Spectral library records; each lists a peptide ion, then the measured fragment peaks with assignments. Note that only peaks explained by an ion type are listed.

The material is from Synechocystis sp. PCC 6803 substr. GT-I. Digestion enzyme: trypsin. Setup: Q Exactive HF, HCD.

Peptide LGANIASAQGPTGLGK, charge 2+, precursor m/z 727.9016
x:129.102 I:0.023 annotation:y1-H2O; x:147.113 I:0.024 annotation:y1; x:171.113 I:0.148 annotation:b2; x:186.088 I:0.085 annotation:internal-AN; x:200.139 I:0.106 annotation:internal-NI-CO
x:204.135 I:0.187 annotation:y2; x:228.134 I:0.083 annotation:internal-NI; x:242.150 I:0.102 annotation:b3; x:243.109 I:0.114 annotation:internal-GAN; x:299.172 I:0.064 annotation:internal-ANI
x:317.218 I:0.031 annotation:y3; x:328.198 I:0.105 annotation:a4; x:339.166 I:0.064 annotation:b4-NH3; x:356.193 I:0.417 annotation:b4; x:374.240 I:0.069 annotation:y4
x:426.234 I:0.023 annotation:internal-PTGLG; x:441.282 I:0.187 annotation:a5; x:452.250 I:0.132 annotation:b5-NH3; x:469.277 I:0.171 annotation:b5; x:512.320 I:0.030 annotation:a6
x:523.287 I:0.062 annotation:b6-NH3; x:540.315 I:0.057 annotation:b6; x:572.340 I:0.128 annotation:y6; x:609.335 I:0.021 annotation:b7-H2O; x:610.316 I:0.019 annotation:b7-NH3
x:611.355 I:0.012 annotation:y7-H2O; x:627.348 I:0.019 annotation:b7; x:629.362 I:0.332 annotation:y7; x:719.391 I:0.033 annotation:precursor-NH3²⁺; x:739.411 I:0.039 annotation:y8-H2O
x:740.395 I:0.122 annotation:y8-NH3; x:757.419 I:0.108 annotation:y8; x:826.441 I:0.012 annotation:b9; x:828.457 I:0.226 annotation:y9; x:897.475 I:0.032 annotation:y10-H2O
x:915.490 I:0.617 annotation:y10; x:968.522 I:0.063 annotation:y11-H2O; x:986.526 I:1.000 annotation:y11; x:1099.611 I:0.145 annotation:y12; x:1213.652 I:0.051 annotation:y13
x:1341.711 I:0.023 annotation:y15
Confidence: confident